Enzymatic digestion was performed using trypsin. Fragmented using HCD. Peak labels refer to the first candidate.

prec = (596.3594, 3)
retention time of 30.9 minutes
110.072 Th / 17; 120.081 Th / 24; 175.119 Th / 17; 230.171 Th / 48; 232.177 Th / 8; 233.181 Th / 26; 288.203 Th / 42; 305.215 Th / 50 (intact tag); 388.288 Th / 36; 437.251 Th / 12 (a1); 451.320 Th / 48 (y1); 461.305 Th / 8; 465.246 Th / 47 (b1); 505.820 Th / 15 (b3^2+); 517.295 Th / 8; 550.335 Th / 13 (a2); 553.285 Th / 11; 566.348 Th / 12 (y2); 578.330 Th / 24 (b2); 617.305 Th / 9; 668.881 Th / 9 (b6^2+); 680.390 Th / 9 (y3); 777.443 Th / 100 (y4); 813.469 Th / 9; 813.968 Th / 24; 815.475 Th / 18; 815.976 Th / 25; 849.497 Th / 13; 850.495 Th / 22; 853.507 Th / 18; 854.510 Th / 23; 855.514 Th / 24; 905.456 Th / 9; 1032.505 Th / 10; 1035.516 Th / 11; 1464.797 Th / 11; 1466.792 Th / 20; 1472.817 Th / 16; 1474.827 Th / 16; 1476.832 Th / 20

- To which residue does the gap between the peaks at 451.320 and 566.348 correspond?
  The gap comes to 115.028. The residue that fits is aspartate (D), residue mass 115.027.

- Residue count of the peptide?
  7 amino acid residues.

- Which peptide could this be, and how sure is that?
  (+304.21)-C(+57.02)IK(+304.21)PNDK(+304.21), probability 0.99

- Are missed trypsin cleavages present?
  The peptide contains none.

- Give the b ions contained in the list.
  b1, b2, b3 and b6.

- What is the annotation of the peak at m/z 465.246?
  mz=465.246; ion=b1; description=the first residue (C), charge 1+